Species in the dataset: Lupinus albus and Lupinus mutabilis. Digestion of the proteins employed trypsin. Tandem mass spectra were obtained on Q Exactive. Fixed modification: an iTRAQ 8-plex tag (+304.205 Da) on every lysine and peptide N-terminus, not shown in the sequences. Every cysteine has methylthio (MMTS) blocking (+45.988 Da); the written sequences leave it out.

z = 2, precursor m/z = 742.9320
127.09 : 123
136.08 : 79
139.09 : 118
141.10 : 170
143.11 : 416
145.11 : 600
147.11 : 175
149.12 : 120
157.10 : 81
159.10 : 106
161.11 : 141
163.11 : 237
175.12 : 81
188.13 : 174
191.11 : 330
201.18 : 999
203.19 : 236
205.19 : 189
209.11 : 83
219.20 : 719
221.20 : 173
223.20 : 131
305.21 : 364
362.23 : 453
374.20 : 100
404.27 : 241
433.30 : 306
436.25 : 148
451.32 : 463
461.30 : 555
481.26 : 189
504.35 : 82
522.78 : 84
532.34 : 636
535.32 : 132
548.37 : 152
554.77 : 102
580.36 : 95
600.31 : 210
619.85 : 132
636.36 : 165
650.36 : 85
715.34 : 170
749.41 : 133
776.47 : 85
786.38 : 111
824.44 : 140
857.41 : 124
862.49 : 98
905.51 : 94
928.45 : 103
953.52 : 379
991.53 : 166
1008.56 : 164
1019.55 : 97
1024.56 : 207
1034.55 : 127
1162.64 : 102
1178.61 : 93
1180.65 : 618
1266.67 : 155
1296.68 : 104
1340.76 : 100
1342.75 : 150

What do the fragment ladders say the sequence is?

Converting the precursor at m/z 742.9320 (2+) to neutral mass gives 1483.849 Da.

y ions, from the C-terminus, starting at water plus a proton (19.018):
y1 451.32: +432.30 = K(+304.21)
y2 580.36: +129.04 = E
y(n) 953.52: +373.16 = a gap (residues unknown)
y(n) 1024.56: +71.04 = A
From: last y ion; to: whole peptide (MH+); difference: 460.30 = possibly R, or G + V, after taking off the terminal +304.21 (order not shown)

We read the b series from the N-terminus, starting from a proton (1.007):
b1 362.23: +361.22 = G with the terminal +304.21
b2 461.30: +99.07 = V
b3 532.34: +71.04 = A
b(n) 905.51: +373.17 = a gap (residues unknown)
b(n) 1034.55: +129.04 = E
Beyond the last b ion, up to the whole peptide (MH+, less water): 432.30 = K(+304.21)

Partial sequence: GVA<373.17>EK.

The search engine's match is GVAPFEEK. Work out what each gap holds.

373.17: PFE, 373.164 by calculation
Its calculated mass is 1483.850 Da, and the precursor gives 1483.849.

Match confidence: 0.99
Peak annotations:
451.32	y1
580.36	y2
953.52	y5
1024.56	y6
362.23	b1
461.30	b2
532.34	b3
905.51	b6
1034.55	b7
504.35	a3
305.21	tag ion